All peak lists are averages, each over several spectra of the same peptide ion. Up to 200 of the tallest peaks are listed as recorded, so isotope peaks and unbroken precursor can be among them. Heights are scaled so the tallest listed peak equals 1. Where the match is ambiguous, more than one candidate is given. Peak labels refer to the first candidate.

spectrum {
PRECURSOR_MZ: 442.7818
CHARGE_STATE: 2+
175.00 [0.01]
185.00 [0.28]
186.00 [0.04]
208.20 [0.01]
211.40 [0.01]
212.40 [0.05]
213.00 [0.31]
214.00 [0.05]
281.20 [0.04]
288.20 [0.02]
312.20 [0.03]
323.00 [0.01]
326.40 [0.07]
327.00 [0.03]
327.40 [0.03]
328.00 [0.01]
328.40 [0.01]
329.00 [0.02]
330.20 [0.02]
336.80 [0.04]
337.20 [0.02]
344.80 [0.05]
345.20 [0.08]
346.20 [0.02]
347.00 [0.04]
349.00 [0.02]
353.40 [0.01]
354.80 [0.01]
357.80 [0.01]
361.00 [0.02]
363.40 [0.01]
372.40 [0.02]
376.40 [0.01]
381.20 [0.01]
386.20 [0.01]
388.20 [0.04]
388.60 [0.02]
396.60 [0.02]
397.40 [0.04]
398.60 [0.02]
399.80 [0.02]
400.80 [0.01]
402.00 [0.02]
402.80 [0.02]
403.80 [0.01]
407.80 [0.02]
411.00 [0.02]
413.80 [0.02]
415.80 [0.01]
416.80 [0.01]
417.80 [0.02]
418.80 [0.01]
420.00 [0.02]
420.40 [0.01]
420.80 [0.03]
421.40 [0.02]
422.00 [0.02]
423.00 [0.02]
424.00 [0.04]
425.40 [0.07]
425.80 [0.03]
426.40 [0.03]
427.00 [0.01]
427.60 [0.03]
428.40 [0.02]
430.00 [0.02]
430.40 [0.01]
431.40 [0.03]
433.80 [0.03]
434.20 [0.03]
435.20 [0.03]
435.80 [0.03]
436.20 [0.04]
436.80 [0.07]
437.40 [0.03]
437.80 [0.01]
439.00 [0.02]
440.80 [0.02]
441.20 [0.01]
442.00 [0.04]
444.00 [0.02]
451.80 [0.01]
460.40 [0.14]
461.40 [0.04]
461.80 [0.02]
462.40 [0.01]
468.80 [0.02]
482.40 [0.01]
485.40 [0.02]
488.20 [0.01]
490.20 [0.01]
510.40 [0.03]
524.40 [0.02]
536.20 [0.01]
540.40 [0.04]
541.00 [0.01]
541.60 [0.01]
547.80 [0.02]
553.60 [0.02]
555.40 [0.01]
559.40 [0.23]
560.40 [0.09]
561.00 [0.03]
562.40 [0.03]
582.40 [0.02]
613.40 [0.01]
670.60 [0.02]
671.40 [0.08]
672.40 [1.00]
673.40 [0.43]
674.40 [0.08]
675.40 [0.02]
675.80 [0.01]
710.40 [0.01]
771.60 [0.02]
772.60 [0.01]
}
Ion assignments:
185.00: a2
213.00: b2
288.20: y2
326.40: b3
345.20: y3
425.40: b4
460.40: y4
461.40: y4 isotope
540.40: b5
559.40: y5
560.40: y5 isotope
672.40: y6
673.40: y6 isotope
Proposed peptide: IVLVDGLR - 0.99
Modified residues: none | Chemical formula: C40H73N11O11 | Matched intensity: 55% | Cleavages seen: 5 of 7

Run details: The biological source of the sample is Danio rerio. Fragment ions were generated by CID. Fragment masses are of low resolution, good to about 0.5 m/z.